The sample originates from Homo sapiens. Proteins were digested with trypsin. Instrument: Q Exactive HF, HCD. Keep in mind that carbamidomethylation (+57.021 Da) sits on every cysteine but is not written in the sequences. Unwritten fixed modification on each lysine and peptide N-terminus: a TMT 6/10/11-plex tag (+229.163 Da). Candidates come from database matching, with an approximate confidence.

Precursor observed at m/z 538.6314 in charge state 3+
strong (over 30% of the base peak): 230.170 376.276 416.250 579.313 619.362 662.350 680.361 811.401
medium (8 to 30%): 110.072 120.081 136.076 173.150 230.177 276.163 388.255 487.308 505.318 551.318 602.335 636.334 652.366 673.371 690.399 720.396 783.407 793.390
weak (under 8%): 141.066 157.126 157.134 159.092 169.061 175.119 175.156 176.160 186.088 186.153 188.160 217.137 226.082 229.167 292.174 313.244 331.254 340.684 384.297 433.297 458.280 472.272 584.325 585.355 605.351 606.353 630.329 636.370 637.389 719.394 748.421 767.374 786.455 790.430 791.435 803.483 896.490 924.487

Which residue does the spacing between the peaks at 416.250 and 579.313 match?
Between the peaks lies a gap of 163.063, matching tyrosine (Y), for which the residue mass is 163.063.

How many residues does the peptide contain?
It contains 9 residues.

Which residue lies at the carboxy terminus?
Lysine, symbol K.

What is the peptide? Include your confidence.
WYTMLANEK, probability 99%

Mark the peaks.
136.076 [immonium Y], 159.092 [immonium W], 186.088 [internal AN], 230.170 [whole tag], 376.276 [y1], 388.255 [a1], 416.250 [b1], 487.308 [y2-H2O], 505.318 [y2], 551.318 [a2], 579.313 [b2], 602.335 [y3-NH3], 619.362 [y3], 652.366 [a3], 662.350 [b3-H2O], 673.371 [y4-NH3], 680.361 [b3], 690.399 [y4], 783.407 [a4], 786.455 [y5-NH3], 793.390 [b4-H2O], 803.483 [y5], 811.401 [b4], 896.490 [a5], 924.487 [b5]

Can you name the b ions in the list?
b1, b2, b3, b4 and b5.

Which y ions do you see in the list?
y1, y2, y3, y4 and y5.

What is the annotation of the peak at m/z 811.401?
The peak at m/z 811.401 comes from b4, that is, the first 4 residues (WYTM), charge 1+.

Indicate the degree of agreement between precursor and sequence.
Referenced to the computed m/z of 538.6302, the error is +2.2 ppm.